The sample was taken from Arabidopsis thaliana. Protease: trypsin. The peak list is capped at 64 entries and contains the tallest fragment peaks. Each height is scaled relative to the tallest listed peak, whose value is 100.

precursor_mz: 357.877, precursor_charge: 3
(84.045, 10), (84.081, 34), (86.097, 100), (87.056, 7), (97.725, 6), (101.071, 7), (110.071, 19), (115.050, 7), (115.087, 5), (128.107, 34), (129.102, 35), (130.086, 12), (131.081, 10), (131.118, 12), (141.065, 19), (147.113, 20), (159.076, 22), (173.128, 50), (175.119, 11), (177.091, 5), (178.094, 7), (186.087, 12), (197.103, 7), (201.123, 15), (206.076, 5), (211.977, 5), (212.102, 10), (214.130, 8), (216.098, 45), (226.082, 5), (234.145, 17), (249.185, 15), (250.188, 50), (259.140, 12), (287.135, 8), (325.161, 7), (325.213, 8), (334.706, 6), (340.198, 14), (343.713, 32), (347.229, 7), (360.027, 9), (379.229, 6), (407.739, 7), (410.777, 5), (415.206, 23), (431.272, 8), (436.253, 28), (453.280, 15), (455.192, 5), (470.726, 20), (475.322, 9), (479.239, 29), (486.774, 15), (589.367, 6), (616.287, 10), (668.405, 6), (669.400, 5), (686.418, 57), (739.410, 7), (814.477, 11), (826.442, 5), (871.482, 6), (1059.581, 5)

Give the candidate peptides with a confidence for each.
VTGGAPNKLSK
Probability: 99%

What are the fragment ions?
86.097 → imm L/I
686.418 → y6
173.128 → a2
216.098 → int. TGG
129.102 → y1-H2O
84.081 → imm K-NH3
343.713 → y6^2
436.253 → y9^2
159.076 → int. TG
147.113 → y1
141.065 → int. TG-H2O
234.145 → y2
486.774 → y10^2
201.123 → b2
453.280 → int. PNKL
340.198 → int. PNK
186.087 → int. GGA
130.086 → y1-NH3
814.477 → y8
131.081 → int. TG-CO
212.102 → int. PN
475.322 → y4
287.135 → int. TGGA
347.229 → y3
115.050 → int. GG
87.056 → imm N
407.739 → y8^2
334.706 → y6-H2O^2
379.229 → y7^2
589.367 → y5
668.405 → y6-H2O
669.400 → y6-NH3